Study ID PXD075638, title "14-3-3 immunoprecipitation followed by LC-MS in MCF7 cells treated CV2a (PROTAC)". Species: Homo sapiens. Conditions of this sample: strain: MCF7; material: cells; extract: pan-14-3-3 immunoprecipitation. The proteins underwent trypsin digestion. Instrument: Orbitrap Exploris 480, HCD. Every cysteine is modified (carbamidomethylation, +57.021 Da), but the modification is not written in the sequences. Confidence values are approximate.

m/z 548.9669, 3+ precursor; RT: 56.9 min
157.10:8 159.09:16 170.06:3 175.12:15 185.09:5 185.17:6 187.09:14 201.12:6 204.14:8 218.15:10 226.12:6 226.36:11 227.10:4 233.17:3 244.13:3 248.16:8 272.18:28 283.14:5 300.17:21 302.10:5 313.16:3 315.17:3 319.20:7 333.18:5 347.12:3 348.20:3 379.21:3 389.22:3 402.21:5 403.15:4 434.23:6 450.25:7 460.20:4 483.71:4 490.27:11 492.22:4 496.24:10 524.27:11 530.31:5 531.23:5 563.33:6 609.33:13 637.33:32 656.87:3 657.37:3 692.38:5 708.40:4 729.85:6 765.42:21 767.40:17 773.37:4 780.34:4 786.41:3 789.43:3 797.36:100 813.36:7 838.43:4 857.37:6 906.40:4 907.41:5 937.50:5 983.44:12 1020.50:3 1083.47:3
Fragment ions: 204.14 (y2 +GK), 333.18 (y3 +E), 496.24 (y4 +Y), 609.33 (y5 +L), 708.40 (y6 +V), 765.42 (y7 +G), 244.13 (b2 +DK), 767.40 (b7), 937.50 (b9 +IG), 315.17 (y3-H2O), 692.38 (y13-H2O(2+)), 226.12 (b2-H2O), 227.10 (b2-NH3)
Possible sequences:
- DKPPLTDIGVLYEGK - almost certain, 99%
Elemental formula: C75H121N17O24; Calculated monoisotopic mass: 1643.8770 Da; Matched intensity: 18%; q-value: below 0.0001; Taxon: Homo sapiens
Further peaks fit a co-eluting peptide: LWCFTVDR (2+, m/z 548.77): 175.12 (y1), 300.17 (b2), 460.20 (b3), 490.27 (y4), 637.33 (y5), 797.36 (y6), 983.44 (y7)